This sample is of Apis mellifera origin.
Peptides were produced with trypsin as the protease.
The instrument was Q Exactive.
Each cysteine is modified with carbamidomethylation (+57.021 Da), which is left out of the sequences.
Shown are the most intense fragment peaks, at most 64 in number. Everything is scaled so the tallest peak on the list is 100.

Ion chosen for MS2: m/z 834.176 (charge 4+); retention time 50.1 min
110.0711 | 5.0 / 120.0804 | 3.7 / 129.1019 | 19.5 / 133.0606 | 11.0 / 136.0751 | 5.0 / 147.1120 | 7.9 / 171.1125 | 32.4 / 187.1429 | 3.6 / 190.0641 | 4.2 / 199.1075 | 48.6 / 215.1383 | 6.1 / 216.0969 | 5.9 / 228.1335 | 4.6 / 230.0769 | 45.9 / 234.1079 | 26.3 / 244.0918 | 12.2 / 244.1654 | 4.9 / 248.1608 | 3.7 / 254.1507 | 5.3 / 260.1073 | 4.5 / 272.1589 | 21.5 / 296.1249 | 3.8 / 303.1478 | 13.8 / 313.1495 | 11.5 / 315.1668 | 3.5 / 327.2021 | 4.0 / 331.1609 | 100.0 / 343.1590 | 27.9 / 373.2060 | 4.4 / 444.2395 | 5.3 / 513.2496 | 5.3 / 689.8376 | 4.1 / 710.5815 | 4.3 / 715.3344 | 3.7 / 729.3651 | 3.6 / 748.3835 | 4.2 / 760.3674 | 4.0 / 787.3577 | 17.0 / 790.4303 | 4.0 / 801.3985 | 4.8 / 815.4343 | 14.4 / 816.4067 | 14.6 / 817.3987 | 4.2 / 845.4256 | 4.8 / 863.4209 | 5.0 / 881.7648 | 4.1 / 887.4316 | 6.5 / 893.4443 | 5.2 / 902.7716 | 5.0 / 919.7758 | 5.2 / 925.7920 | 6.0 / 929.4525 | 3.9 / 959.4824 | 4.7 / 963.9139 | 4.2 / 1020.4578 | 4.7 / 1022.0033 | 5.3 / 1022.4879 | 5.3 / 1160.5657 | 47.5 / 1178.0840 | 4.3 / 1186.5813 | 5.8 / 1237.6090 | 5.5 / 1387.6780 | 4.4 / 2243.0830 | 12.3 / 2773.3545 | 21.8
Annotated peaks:
133.06,y1
234.11,y2
331.16,y3
444.24,y4
171.11,b2
272.16,b3
715.33,b14++
816.41,b24+++
216.10,y2-H2O
313.15,y3-H2O
254.15,b3-H2O
513.25,b5-H2O
2773.35,b28-H2O
1387.68,b28-NH3++
244.17,a3
315.17,int(SLN)
110.07,immonium H
Shortlist:
  IGTMQSLNASTTHSIAGSRPTTPHSAVSVLPTN (prob. 90%)
Calculated mass: 3332.6783 Da; Matched intensity: 39%; Cleavages seen: 8 of 32; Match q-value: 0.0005; Protein: Uncharacterized protein LOC100577753 (LOC100577753, A0A7M7MW17); Protein positions: 221-253; Organism: Apis mellifera